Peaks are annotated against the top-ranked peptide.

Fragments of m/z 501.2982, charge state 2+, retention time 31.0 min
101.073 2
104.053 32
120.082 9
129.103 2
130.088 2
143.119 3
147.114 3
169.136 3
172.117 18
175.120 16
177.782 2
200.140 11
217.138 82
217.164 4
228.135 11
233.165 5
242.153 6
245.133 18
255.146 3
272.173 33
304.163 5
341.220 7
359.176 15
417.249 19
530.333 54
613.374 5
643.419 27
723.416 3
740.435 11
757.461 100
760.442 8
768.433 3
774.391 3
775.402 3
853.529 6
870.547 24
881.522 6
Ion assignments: y1 175.120, y2 304.163, y3 417.249, y4 530.333, y5 643.419, y6 757.461, y7 870.547, b2 245.133, b3 359.176, y6-17 740.435, y7-17 853.529, a2 217.138, int LN-28 200.140, int LN 228.135, int LNI 341.220, imm M 104.053
Candidate sequences:
#1 MLNILLER (0.99)
Theoretical neutral mass: 1000.5739 Da
Explained intensity: 78%
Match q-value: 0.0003
Protein: Hydrogenase (C3Y92_16520, A0A4P6I469)
Observed mass: 1000.582 Da

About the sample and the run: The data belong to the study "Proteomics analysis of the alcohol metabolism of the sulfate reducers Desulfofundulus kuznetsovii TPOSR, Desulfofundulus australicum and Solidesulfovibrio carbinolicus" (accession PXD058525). Experimental condition: material: cells; genotype: wild type; treatment: electron donor: ethanol; dose: 20 mM; medium: sulfate basal medium with cobalt and vitamin B12; time: mid-exponential phase. Proteins were cut into peptides with trypsin. Acquired on Orbitrap Exploris 480 with HCD.